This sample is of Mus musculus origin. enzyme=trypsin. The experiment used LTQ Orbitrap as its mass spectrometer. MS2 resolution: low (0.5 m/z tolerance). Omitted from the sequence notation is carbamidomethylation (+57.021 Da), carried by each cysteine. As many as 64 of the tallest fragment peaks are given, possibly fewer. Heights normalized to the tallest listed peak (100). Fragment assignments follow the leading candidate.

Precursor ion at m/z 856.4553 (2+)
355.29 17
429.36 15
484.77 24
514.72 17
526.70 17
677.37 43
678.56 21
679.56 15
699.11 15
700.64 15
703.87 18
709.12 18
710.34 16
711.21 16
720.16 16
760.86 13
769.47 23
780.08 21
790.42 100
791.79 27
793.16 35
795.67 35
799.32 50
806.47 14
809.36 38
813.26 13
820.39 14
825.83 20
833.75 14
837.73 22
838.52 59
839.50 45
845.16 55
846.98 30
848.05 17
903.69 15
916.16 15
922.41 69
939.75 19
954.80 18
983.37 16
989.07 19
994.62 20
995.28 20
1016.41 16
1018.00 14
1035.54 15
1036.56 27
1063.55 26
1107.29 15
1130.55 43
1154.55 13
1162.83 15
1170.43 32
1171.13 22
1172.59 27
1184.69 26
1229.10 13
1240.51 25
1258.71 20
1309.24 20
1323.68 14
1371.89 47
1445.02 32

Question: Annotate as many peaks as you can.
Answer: y(5) at 677.37; y(6) +L at 790.42; y(7) +L at 903.69; y(8) +L at 1016.41; y(9) +N at 1130.55; y(10) +Q at 1258.71; y(11) +L at 1371.89; y(13)++ +PE at 799.32; b(7) at 809.36; b(8) +L at 922.41; b(9) +L at 1035.54; y(3)-H2O at 429.36; precursor-H2O++ at 846.98; y(5) M+1 at 678.56

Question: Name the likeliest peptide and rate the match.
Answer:
1. NPELQNLLLDDFFK(+6.02) [0.99]

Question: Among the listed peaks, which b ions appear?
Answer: b7, b8 and b9.